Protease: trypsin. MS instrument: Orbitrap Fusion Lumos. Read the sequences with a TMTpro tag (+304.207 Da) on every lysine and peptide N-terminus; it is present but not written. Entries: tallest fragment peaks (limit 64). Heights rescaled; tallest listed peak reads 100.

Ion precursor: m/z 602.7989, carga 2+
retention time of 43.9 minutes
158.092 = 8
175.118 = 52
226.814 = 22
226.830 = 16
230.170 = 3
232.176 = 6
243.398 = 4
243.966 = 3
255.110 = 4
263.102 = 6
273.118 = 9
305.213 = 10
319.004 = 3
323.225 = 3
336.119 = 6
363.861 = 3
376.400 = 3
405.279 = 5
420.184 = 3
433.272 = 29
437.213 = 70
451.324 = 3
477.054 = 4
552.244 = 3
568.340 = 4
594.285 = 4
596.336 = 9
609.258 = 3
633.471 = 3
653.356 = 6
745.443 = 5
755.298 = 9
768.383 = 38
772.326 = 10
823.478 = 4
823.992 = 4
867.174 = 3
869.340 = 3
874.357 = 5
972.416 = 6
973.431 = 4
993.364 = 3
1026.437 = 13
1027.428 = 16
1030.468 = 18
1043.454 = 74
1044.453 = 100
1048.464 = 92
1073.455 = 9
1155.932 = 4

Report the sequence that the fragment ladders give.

Neutral mass 1203.583 Da (precursor m/z 602.7989, 2+).

y series (read from the C-terminus; start 19.018, water plus a proton):
y1 175.118: +156.100 = R
y3 437.213: +262.095 = a gap consistent with D + F, or M + M
y4 552.244: +115.031 = D
y5 609.258: +57.014 = G
y6 772.326: +163.068 = Y
Last y ion to MH+: 432.26 = Q with the terminal +304.21

b ions in order from the N-terminus, measured from a proton (1.007):
b1 433.272: +432.265 = Q with the terminal +304.21
b2 596.336: +163.064 = Y
b3 653.356: +57.020 = G
b4 768.383: +115.027 = D
b6 1030.468: +262.085 = a gap consistent with D + F, or M + M
MH+ - H2O - last b ion: 156.11 = R

These steps get as far as QYGD<262.085>R, leaving the gaps open.

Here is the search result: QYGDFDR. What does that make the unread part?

Gap 262.085 -> FD (262.095)
The peptide's calculated mass is 1203.584 Da.

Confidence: confident
What each peak is:
mz,ion
175.12,y1+
437.21,y3+
552.24,y4+
609.26,y5+
772.33,y6+
433.27,b1+
596.34,b2+
653.36,b3+
768.38,b4+
1030.47,b6+
158.09,y1-NH3+
273.12,y2-NH3+
420.18,y3-NH3+
755.30,y6-NH3+
405.28,a1+
568.34,a2+
594.29,prec-NH3++
336.12,int(YGD)
305.21,intact tag